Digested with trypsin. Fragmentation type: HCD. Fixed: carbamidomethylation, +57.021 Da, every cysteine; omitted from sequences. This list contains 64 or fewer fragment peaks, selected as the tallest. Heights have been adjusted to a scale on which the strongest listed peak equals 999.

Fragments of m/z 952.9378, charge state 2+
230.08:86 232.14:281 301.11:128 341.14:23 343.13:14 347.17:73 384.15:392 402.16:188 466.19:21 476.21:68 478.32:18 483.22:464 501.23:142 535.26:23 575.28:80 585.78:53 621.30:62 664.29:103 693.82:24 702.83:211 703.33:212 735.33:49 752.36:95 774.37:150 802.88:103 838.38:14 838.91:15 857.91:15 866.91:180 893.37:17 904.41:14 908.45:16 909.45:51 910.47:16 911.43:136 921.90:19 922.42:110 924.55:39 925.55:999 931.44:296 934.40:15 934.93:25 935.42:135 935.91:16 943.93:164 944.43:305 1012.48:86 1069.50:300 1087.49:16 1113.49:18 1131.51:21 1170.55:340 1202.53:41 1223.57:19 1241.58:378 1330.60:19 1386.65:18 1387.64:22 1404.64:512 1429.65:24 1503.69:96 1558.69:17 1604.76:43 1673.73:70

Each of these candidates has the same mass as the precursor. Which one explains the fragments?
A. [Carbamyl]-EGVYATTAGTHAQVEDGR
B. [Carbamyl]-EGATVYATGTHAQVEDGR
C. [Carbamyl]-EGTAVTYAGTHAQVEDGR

B: [Carbamyl]-EGATVYATGTHAQVEDGR.

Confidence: 0.99
What each peak is: y2 (232.14), y3 (347.17), y4 (476.21), y5 (575.28), y6 (703.33), y7 (774.37), y8 (911.43), y9 (1012.48), y10 (1069.50), y10++ (535.26), y11 (1170.55), y11++ (585.78), y12 (1241.58), y12++ (621.30), y13 (1404.64), y13++ (702.83), y14++ (752.36), y15 (1604.76), y15++ (802.88), y17++ (866.91), b2 (230.08), b3 (301.11), b4 (402.16), b5 (501.23), b6 (664.29), b7 (735.33), b11 (1131.51), b12 (1202.53), b13 (1330.60), b14 (1429.65), b16 (1673.73), y12-H2O (1223.57), y13-H2O (1386.65), y13-H2O++ (693.82), y17-H2O++ (857.91), b4-H2O (384.15), b5-H2O (483.22), b11-H2O (1113.49), prec-H2O++ (943.93), prec-NH3++ (944.43), y13-H2O M+1 (1387.64)